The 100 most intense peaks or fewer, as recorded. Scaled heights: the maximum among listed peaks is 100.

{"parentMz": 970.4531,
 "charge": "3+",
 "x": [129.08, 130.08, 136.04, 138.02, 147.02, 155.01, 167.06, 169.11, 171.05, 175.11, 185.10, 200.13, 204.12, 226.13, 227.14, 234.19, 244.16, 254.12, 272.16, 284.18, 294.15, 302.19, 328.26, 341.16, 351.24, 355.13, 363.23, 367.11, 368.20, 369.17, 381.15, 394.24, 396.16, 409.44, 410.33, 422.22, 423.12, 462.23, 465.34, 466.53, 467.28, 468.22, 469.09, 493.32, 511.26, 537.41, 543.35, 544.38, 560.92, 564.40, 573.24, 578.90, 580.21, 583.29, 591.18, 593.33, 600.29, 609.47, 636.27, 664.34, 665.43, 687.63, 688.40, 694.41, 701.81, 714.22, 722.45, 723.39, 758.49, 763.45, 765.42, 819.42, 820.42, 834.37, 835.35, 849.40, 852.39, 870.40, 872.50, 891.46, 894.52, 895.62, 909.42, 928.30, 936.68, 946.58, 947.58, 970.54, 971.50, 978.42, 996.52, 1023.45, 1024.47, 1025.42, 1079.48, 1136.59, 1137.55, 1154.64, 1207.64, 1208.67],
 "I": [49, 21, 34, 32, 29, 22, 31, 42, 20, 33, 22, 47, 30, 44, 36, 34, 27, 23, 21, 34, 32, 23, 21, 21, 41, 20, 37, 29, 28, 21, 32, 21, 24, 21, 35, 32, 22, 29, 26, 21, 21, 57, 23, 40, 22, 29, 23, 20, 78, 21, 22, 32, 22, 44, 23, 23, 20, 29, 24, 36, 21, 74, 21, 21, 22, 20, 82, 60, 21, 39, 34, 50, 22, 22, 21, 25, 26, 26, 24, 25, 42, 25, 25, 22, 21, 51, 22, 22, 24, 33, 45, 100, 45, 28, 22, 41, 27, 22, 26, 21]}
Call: TSLPQHVMEPPVGAAAAGTSGSS[+79.9663]LDSFSK - low; TSLPQHVMEPPVGAAAAGTSGS[+79.9663]SLDSFSK - very low; TSLPQHVMEPPVGAAAAGTS[+79.9663]GSSLDSFSK - very low; TSLPQHVMEPPVGAAAAGT[+79.9663]SGSSLDSFSK - very low
The site of the modification is ambiguous.
Protein: Proline-rich transmembrane protein 3 (Prrt3, Q6PE13)
Location: 873-901
Protein's organism: Mus musculus
Peaks accounted for (first sequence): 129.08 = y1-H2O; 147.02 = y1; 171.05 = b2-H2O; 234.19 = y2; 284.18 = b3-H2O; 302.19 = b3; 381.15 = y3; 468.22 = y4; 469.09 = y4 13C; 560.92 = b10^2+; 583.29 = y5; 609.47 = b11^2+; 664.34 = b6; 687.63 = b13^2+; 758.49 = b15^2+; 763.45 = b7; 765.42 = y7-H3PO4; 852.39 = y8-H3PO4; 870.40 = y26^3+; 894.52 = b8; 909.42 = y9-H3PO4; 996.52 = y10-H3PO4; 1023.45 = b9; 1024.47 = b9 13C

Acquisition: organism=Mus musculus. The data come from Orbitrap Fusion Lumos. Fragment tolerance: 0.5 m/z.